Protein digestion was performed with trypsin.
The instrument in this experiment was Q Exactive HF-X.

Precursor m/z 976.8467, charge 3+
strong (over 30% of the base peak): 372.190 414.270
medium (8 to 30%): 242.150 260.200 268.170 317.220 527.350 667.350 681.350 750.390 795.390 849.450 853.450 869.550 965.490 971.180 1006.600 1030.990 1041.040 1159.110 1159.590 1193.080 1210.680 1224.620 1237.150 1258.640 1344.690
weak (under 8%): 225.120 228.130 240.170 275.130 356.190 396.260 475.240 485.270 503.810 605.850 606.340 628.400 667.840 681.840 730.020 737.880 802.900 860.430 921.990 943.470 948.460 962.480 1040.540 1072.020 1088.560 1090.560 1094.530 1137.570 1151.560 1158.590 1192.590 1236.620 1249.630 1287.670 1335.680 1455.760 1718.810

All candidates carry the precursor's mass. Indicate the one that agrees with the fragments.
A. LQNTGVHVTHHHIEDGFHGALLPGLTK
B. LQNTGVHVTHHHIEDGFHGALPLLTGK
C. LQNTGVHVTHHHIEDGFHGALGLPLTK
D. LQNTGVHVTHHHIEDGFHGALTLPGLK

LQNTGVHVTHHHIEDGFHGALTLPGLK (D). b and y ions with a match: 17 for A, 17 for B, 17 for C and 21 for D.

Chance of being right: 0.99
Fragment matches: b2-NH3+ 225.120, b2+ 242.150, y2+ 260.200, y3+ 317.220, b3+ 356.190, int NTGV 372.190, y4-H2O+ 396.260, y4+ 414.270, int HVTH 475.240, y10++ 503.810, y5+ 527.350, y12++ 605.850, y6+ 628.400, b12++ 681.350, b13++ 737.880, b7+ 750.390, b8+ 849.450, y9+ 869.550, prec-NH3+++ 971.180, y10+ 1006.600, y19++ 1040.540, y19++ M+1 1041.040, b20++ 1094.530, y21++ 1158.590, b22-H2O++ 1192.590, b22-NH3++ 1193.080, y12+ 1210.680, b11+ 1224.620, b23-NH3++ 1249.630, y25-NH3++ 1335.680, b15+ 1718.810